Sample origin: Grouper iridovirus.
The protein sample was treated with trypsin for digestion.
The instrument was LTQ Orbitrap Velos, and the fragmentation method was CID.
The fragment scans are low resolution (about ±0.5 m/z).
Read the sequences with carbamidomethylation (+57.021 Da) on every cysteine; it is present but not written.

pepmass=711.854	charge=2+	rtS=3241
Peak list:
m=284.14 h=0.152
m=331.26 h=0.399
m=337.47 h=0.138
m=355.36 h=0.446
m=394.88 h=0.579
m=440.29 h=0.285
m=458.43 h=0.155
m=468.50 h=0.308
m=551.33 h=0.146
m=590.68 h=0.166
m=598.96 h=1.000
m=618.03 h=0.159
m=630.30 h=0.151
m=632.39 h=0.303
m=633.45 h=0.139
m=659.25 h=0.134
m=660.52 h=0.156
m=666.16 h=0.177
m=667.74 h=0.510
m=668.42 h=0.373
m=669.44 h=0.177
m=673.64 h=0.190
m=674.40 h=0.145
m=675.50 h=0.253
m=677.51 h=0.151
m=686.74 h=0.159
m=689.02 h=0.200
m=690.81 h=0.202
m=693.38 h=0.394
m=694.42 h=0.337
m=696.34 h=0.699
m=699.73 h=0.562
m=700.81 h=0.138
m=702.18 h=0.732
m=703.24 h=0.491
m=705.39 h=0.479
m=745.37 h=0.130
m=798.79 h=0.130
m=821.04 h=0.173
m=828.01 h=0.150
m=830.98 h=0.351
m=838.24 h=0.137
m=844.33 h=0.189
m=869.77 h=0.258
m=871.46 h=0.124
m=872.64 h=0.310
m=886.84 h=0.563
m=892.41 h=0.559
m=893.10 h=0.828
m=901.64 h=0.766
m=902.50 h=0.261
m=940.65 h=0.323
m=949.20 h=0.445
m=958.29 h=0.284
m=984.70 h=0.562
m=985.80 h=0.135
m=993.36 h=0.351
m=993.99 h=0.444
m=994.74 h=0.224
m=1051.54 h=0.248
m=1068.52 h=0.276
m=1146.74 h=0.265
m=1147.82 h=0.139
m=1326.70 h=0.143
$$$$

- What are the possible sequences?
  * LIKQNCDQFEK, probability 99%

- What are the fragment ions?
  - 337.47: b3-H2O+
- 355.36: b3+
- 551.33: y4+
- 598.96: y9++
- 872.64: b7+
- 940.65: y7+
- 1051.54: y8-NH3+
- 1068.52: y8+

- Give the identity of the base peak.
  You are looking at y9++ at m/z 598.96, which corresponds to the last 9 residues (KQNCDQFEK), charge 2+.

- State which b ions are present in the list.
  b3 and b7.

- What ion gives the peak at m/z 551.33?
  The signal at m/z 551.33 corresponds to y4+, namely the last 4 residues (QFEK), charge 1+.

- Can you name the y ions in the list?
  y4, y7, y8 and y9.